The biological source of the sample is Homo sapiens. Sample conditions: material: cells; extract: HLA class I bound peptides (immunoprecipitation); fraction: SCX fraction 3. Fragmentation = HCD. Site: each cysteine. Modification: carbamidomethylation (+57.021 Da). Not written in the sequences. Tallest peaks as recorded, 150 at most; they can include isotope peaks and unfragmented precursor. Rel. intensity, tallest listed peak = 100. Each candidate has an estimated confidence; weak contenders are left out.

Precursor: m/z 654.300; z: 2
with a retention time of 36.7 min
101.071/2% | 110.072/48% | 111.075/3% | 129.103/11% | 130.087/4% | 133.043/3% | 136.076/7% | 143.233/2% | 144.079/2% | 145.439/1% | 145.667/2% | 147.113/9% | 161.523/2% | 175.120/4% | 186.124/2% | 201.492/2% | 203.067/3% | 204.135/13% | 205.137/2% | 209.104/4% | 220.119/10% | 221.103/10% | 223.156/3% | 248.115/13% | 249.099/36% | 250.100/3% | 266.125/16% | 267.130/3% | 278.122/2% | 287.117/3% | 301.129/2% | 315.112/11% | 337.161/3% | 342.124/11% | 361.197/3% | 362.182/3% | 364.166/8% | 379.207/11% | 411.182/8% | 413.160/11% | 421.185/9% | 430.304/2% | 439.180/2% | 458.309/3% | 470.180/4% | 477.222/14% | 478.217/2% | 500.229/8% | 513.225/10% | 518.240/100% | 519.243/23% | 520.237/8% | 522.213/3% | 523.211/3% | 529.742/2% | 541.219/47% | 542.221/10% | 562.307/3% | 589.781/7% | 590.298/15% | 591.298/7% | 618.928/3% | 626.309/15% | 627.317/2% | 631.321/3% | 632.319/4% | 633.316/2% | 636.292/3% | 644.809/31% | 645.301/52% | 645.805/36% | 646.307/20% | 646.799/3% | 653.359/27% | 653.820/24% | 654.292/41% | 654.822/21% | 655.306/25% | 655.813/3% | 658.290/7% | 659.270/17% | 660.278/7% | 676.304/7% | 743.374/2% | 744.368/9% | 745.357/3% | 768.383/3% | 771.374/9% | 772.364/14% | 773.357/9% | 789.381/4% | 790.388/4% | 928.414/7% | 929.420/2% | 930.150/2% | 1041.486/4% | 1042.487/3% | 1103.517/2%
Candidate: QHICHIPGCGK at M+1 - highly likely, 90%
Calculated monoisotopic mass: 1305.6070 Da; Share of listed intensity explained: 58%; Backbone bonds with an ion: 10 of 10; Protein: Transcription factor Sp3 (SP3, Q02447); Species: Homo sapiens
Ions assigned: a1 101.071; imm(H) 110.072; imm(H) 13C 111.075; y1-H2O 129.103; y1-NH3 130.087; imm(C(cam)) 133.043; y1 147.113; y2-H2O 186.124; y2 204.135; y2 13C 205.137; b2-H2O 248.115; b2-NH3 249.099; b2-NH3 13C 250.100; b2 266.125; b2 13C 267.130; int(PGC) 315.112; b3-H2O 361.197; b3-NH3 362.182; y3 364.166; b3 379.207; int(HIC) 411.182; y4 421.185; y5 518.240; y5 13C 519.243; b4-NH3 522.213; y10 2+ 589.781; y6 631.321; y6 13C 632.319; precursor-H2O 2+ 644.809; precursor-NH3 2+ 645.301; precursor-NH3 2+ 13C 645.805; precursor-NH3 2+ 13C2 646.307; b5-H2O 658.290; b5-NH3 659.270; b5-NH3 13C 660.278; b5 676.304; y7 768.383; b6-H2O 771.374; b6-NH3 772.364; b6 789.381; b6 13C 790.388; y8 928.414; y8 13C 929.420; y9 1041.486; y9 13C 1042.487